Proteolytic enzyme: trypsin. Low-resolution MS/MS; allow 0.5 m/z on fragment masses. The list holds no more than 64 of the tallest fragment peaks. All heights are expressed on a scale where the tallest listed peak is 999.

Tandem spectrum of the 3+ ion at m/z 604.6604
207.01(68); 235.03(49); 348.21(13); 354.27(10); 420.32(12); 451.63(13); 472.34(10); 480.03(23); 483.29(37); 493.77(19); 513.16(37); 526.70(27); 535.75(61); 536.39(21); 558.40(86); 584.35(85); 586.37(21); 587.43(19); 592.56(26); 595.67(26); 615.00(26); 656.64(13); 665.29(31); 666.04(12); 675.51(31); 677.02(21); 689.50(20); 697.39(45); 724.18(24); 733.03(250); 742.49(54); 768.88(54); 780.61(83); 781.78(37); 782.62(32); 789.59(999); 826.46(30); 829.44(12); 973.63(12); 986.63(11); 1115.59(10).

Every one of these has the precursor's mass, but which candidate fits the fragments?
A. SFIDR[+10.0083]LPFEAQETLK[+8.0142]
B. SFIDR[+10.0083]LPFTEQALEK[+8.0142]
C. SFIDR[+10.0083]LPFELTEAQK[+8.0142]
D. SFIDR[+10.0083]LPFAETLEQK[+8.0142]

Pick C, SFIDR[+10.0083]LPFELTEAQK[+8.0142].

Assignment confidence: 0.99
Peak labels: 235.03 [b2]; 348.21 [b3]; 354.27 [y3]; 483.29 [y4]; 535.75 [y9++]; 558.40 [b9++]; 584.35 [y5]; 592.56 [y10++]; 615.00 [b10++]; 665.29 [b11++]; 675.51 [y11++]; 697.39 [y6]; 733.03 [y12++]; 742.49 [b6]; 780.61 [y13-H2O++]; 789.59 [y13++]; 826.46 [y7]; 973.63 [y8]; 986.63 [b8]; 1115.59 [b9]